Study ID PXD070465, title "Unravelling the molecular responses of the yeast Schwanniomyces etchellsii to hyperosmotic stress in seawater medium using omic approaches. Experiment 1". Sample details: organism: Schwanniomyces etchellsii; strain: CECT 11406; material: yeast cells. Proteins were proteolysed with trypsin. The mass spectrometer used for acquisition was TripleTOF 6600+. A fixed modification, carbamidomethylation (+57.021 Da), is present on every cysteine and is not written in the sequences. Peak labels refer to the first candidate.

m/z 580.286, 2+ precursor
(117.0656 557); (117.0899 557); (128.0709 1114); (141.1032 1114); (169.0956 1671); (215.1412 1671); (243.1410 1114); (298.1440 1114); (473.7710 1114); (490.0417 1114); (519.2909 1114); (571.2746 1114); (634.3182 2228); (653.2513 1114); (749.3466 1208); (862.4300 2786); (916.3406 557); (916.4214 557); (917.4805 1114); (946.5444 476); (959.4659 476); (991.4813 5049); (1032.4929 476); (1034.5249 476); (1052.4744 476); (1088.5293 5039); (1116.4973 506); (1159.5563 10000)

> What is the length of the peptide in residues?
It contains 11 residues.

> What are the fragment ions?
{"y5+": 519.2909, "y6+ +D": 634.3182, "y7+ +D": 749.3466, "y8+ +L": 862.4300, "y9+ +E": 991.4813, "y10+ +P": 1088.5293, "b2+ +AP": 169.0956, "b3+ +E": 298.1440, "a2+": 141.1032, "prec-H2O++": 571.2746, "prec+": 1159.5563}

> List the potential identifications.
- APELDDAMAVK (confidence 99%)

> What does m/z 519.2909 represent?
Identity of m/z 519.2909: y5+ - the last 5 residues (AMAVK), charge 1+.